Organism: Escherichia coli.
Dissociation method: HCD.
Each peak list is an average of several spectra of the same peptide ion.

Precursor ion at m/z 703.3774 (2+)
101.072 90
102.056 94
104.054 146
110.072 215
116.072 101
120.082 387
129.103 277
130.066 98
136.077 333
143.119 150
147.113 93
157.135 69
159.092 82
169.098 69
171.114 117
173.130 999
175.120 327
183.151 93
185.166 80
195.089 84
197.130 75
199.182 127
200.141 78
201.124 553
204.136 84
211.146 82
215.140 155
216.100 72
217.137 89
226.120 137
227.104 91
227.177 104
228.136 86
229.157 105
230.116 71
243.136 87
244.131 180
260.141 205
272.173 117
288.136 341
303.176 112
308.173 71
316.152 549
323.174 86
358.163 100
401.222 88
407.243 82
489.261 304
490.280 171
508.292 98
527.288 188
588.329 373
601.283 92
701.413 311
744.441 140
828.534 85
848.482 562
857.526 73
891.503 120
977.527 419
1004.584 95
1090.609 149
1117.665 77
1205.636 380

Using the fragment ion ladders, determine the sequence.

The precursor, m/z 703.3774 with charge state 2+, has neutral mass 1404.740 Da.

y series, C-terminal residue first, counted from water plus a proton (19.018):
y1 175.120: +156.102 = R
y2 303.176: +128.056 = Q
y3 489.261: +186.085 = W
y4 588.329: +99.068 = V
y5 701.413: +113.084 = L/I
y6 848.482: +147.069 = F
y7 977.527: +129.045 = E
y8 1090.609: +113.082 = L/I
y9 1205.636: +115.027 = D
The gap from the last y ion to the whole peptide (MH+) is 200.11, which corresponds to possibly L/I + S, or T + V

b ladder as read from the N-terminus, with a proton (1.007) as the base:
b2 201.124: +200.117 = possibly L/I + S, or T + V
b3 316.152: +115.028 = D

These singly charged ions give only part of the sequence: <gap 200.117>DLEFLVWQR. I and L are not distinguished.

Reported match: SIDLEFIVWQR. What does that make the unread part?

- SI: calculated 200.116, observed 200.117
Peptide mass: 1404.740 Da (calculated).

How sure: 0.99
Fragment matches:
  175.120 y1+
  303.176 y2+
  489.261 y3+
  588.329 y4+
  701.413 y5+
  848.482 y6+
  977.527 y7+
  1090.609 y8+
  1205.636 y9+
  201.124 b2+
  316.152 b3+
  173.130 a2+
  215.140 int. LE-CO
  243.136 int. LE
  358.163 int. DLE
  101.072 Imm-Q
  102.056 Imm-E
  120.082 Imm-F
  159.092 Imm-W